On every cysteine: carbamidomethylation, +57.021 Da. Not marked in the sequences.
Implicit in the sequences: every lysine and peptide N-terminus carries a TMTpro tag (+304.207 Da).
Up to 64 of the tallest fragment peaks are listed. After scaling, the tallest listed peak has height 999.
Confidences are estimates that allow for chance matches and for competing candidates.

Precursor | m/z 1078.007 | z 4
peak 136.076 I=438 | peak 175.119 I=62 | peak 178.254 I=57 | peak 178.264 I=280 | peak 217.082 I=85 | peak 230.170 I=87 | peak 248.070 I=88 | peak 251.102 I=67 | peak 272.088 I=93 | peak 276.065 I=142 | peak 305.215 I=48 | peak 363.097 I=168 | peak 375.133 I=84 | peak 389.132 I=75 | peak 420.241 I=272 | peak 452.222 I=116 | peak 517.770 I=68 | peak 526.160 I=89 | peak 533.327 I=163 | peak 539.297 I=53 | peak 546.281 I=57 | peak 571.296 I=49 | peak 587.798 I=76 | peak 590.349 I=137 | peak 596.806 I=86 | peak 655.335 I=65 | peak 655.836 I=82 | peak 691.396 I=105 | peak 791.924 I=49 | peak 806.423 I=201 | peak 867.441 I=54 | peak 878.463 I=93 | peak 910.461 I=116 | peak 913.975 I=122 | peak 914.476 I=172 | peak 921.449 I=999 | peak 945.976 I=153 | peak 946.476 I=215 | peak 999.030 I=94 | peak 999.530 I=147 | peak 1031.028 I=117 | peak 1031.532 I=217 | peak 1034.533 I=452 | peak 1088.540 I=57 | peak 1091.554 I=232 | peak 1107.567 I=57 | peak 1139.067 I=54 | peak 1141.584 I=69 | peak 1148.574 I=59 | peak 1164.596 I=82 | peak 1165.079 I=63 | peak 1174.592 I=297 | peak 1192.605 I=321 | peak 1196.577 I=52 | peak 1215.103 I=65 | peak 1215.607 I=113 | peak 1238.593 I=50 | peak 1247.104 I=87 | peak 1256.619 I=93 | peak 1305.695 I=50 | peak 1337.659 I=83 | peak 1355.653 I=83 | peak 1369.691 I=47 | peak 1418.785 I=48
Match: DLGTDDLGTYSCDVTDTDGIASSYLIDEEEM(+15.99)KR, near certain, 99%
Chemical formula: C168[13C]14H288N40[15N]4O71S2 | Protein match: Myomesin-1 (Myom1, Q62234) | Residues: 1181-1213 | Stretches of unproven order: Y10-V14, G19-I20, S22-L25, E28-K32
Annotation: 175.119 y1 +R, 1141.584 y6, 571.296 y6 2+, 1256.619 y7 +D, 1369.691 y8 +I, 910.461 y12 2+, 945.976 y13 2+ +A, 1031.028 y15 2+ +GI, 1088.540 y16 2+ +D, 1139.067 y17 2+ +T, 1196.577 y18 2+ +D, 1247.104 y19 2+ +T, 420.241 b1 +D, 533.327 b2 +L, 590.349 b3 +G, 691.396 b4 +T, 806.423 b5 +D, 921.449 b6 +D, 1034.533 b7 +L, 1091.554 b8 +G, 1192.605 b9 +T, 539.297 y6-CH4SO 2+, 1238.593 y7-H2O, 1305.695 y8-CH4SO, 1418.785 y9-CH4SO, 878.463 y12-CH4SO 2+, 913.975 y13-CH4SO 2+, 999.030 y15-CH4SO 2+, 1215.103 y19-CH4SO 2+, 1174.592 b9-H2O, 1337.659 b10-H2O, 217.082 int(TD), 248.070 int(SC), 251.102 int(YS), 276.065 int(CD), 363.097 int(SCD), 375.133 int(CDV), 389.132 int(GTDD), 526.160 int(YSCD), 136.076 Y immonium, 305.215 intact tag, 914.476 y13-CH4SO 2+ isotope, 946.476 y13 2+ isotope, 999.530 y15-CH4SO 2+ isotope, 1031.532 y15 2+ isotope, 1215.607 y19-CH4SO 2+ isotope

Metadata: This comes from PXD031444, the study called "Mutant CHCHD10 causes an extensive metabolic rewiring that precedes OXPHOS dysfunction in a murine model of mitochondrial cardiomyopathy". The biological material was derived from Mus musculus. The peptides come from proteins digested with trypsin. Instrument: Orbitrap Fusion Lumos; fragmentation: HCD.